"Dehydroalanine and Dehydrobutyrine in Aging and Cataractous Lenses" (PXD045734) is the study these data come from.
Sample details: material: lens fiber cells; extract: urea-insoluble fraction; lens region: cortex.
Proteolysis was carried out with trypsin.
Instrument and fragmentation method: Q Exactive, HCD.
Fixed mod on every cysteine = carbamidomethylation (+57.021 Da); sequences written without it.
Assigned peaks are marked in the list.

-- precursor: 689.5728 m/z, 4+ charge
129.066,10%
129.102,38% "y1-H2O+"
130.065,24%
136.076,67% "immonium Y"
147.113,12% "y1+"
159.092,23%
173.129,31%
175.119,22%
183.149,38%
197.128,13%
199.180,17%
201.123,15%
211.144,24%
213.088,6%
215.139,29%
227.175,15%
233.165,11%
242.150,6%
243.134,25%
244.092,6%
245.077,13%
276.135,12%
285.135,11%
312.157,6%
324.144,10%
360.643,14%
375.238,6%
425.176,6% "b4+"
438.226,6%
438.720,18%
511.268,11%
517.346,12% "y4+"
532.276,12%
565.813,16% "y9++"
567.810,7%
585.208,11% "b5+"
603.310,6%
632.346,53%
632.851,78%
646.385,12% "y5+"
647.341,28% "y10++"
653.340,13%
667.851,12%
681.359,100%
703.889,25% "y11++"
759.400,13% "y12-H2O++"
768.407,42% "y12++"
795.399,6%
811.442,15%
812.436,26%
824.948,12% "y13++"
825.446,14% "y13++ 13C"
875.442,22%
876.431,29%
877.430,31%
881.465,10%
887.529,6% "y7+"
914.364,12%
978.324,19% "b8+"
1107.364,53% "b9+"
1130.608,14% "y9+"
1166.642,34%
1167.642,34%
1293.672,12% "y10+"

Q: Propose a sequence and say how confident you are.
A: SAHECYDDEIQ[+0.9840]LYNEQIETLRK
Est. probability: 0.98
Other possibilities: n/a

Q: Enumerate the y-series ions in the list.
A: y1, y4, y5, y7, y9, y10, y11, y12 and y13.

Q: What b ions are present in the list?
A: b4, b5, b8 and b9.